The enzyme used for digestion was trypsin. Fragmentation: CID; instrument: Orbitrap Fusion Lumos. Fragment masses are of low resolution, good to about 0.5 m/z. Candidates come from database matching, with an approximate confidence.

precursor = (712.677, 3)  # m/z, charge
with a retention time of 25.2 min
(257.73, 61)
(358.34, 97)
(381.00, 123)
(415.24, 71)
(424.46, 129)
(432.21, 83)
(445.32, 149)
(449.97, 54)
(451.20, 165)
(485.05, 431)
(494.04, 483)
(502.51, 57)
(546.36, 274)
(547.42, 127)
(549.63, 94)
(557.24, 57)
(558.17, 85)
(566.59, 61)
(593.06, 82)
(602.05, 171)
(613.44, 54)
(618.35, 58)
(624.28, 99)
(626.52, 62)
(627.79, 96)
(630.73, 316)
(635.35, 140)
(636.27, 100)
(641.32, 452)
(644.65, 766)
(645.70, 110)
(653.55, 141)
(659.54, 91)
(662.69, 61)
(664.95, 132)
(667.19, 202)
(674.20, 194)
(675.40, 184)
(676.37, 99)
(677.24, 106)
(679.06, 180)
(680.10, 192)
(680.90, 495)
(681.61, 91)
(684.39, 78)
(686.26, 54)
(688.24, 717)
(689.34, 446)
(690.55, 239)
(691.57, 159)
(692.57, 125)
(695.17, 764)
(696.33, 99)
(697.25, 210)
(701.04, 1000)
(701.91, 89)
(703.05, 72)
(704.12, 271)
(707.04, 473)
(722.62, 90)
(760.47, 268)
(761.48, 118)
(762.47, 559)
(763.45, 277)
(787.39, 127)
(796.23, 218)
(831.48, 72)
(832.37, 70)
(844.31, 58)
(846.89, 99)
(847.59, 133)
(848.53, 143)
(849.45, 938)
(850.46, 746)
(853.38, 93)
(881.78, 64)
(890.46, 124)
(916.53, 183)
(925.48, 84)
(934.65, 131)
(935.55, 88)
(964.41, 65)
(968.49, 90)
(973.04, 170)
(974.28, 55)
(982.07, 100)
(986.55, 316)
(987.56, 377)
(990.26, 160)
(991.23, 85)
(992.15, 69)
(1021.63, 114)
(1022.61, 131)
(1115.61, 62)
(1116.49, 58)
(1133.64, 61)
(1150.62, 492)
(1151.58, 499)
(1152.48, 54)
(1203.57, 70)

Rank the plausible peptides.
(tmt)-QSPFASSSEHSSENGSLR - confident, 99%

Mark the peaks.
mz,ion
849.45,y(8)
644.65,b(10)^2+
688.24,b(11)^2+
762.47,y(7)
1150.62,b(9)
494.04,y(9)^2+
707.04,prec-H2O^3+
986.55,y(9)
763.45,y(7) iso1
546.36,y(5)
760.47,b(5)
796.23,b(13)^2+
675.40,y(6)
679.06,b(11)-H2O^2+
602.05,y(11)^2+
445.32,b(2)
635.35,b(10)-H2O^2+
847.59,b(6)
934.65,b(7)
547.42,y(5) iso1
761.48,b(5) iso1
1021.63,b(8)
676.37,y(6) iso1
358.34,b(1)
935.55,b(7) iso1
432.21,y(4)
831.48,y(8)-H2O
415.24,y(4)-NH3
1115.61,y(10)
1133.64,b(9)-NH3

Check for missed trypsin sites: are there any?
The peptide contains none.

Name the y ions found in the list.
y4, y5, y6, y7, y8, y9, y10 and y11.